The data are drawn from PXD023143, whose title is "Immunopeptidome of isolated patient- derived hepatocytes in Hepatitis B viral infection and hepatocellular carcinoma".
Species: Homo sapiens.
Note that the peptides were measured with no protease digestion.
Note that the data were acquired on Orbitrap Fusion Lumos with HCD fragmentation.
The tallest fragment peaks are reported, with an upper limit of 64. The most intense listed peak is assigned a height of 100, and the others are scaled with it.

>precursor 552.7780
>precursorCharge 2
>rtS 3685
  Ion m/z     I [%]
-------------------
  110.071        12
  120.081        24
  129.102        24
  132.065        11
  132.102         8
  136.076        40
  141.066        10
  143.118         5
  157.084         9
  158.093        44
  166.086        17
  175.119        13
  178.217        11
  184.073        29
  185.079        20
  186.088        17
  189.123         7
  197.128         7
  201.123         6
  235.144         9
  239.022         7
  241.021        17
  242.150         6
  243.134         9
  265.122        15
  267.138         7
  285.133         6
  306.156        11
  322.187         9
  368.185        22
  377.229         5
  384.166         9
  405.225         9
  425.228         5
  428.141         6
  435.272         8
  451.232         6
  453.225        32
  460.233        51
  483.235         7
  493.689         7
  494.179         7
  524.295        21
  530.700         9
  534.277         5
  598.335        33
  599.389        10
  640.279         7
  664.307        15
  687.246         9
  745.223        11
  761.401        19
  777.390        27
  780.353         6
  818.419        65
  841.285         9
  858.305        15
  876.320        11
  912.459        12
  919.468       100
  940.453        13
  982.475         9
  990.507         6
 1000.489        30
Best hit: NATGYYIFR
Reliability: 0.99
Modified residues: none
Elemental formula: C52H73N13O14
Calculated monoisotopic mass: 1103.5400 Da
Precursor mass error: +1.3 ppm
Matched intensity: 42%
Source protein: Delta(14)-sterol reductase TM7SF2 (TM7SF2, O76062)
Residues: 297-305
Observed mass: 1103.541 Da
Stretches of unproven order: none
Fragment matches: 120.081 [F immonium], 136.076 [Y immonium], 158.093 [a2], 175.119 [y1], 186.088 [b2], 322.187 [y2], 435.272 [y3], 451.232 [y7-H2O++], 460.233 [y7++], 598.335 [y4], 761.401 [y5], 818.419 [y6], 919.468 [y7], 990.507 [y8]